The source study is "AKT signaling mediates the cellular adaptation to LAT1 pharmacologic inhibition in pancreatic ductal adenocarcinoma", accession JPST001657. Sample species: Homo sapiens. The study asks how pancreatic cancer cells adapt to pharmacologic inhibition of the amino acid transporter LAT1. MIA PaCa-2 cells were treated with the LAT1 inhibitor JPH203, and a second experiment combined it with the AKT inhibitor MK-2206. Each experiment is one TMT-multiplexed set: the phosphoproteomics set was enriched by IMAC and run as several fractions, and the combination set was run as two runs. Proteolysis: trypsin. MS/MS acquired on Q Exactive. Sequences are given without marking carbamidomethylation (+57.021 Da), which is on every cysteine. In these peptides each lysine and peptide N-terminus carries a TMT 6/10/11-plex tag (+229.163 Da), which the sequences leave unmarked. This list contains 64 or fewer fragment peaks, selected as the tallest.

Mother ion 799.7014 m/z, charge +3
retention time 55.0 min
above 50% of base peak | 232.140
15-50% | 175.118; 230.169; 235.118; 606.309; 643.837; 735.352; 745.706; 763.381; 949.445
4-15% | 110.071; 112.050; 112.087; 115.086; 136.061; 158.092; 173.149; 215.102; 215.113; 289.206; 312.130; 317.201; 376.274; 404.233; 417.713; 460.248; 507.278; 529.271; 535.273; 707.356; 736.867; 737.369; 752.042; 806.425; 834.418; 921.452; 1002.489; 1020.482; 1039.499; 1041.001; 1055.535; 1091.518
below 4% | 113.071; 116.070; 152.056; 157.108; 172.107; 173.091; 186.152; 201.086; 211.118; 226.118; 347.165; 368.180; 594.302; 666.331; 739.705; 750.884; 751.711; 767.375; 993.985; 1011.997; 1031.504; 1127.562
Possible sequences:
1) SSMAEVDAAM(+15.99)AARPHS(+79.97)IDGR, 0.99
Precursor error: +0.3 ppm
Precursor neutral mass: 2396.082 Da
Residues the ladder does not order: M10-S16
Peak labels:
110.071,immonium H
112.087,immonium R-NH3
157.108,y1-H2O
158.092,y1-NH3
173.091,int. AE-CO
175.118,y1
201.086,int. AE
215.102,int. VD
215.113,y2-NH3
230.169,cleaved tag
232.140,y2
235.118,int. PH
289.206,a1
317.201,b1
347.165,y3
404.233,b2
460.248,y4
507.278,a3
529.271,y5-H3PO4
535.273,b3
606.309,b4
666.331,y6-H3PO4
707.356,a5
735.352,b5
763.381,y7-H3PO4
806.425,a6
834.418,b6
921.452,a7
949.445,b7
1020.482,b8
1091.518,b9